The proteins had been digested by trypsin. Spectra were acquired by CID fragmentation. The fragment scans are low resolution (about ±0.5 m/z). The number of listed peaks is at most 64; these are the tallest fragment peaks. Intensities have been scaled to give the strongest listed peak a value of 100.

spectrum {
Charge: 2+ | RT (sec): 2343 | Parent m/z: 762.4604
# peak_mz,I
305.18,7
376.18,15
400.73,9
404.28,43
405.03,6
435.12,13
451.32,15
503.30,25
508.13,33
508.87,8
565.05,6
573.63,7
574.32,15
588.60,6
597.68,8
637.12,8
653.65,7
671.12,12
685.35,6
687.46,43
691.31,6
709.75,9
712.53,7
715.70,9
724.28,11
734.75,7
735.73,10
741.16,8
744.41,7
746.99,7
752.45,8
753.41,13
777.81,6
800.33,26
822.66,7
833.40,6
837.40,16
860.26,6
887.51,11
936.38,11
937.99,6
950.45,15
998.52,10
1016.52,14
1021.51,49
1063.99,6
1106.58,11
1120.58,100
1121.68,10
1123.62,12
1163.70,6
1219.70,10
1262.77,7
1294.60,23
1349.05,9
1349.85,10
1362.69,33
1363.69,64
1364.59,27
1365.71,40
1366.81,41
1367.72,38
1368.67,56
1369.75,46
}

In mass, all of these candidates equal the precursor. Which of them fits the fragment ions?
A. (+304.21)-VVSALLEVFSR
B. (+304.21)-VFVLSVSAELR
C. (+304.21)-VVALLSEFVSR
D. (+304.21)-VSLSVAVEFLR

Choice C, (+304.21)-VVALLSEFVSR. For the b and y ions, the match counts are 11 for A, 3 for B, 17 for C and 7 for D.

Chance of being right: 99%
Explained peaks: a1+ at 376.18, b1+ at 404.28, b2+ at 503.30, y4+ at 508.13, b3+ at 574.32, b4+ at 687.46, y6+ at 724.28, parent-H2O++ at 753.41, y7+ at 837.40, b6+ at 887.51, y8+ at 950.45, b7-H2O+ at 998.52, b7+ at 1016.52, y9+ at 1021.51, y10+ at 1120.58, y10+ isotope at 1121.68, b8+ at 1163.70, b9+ at 1262.77, b10+ at 1349.85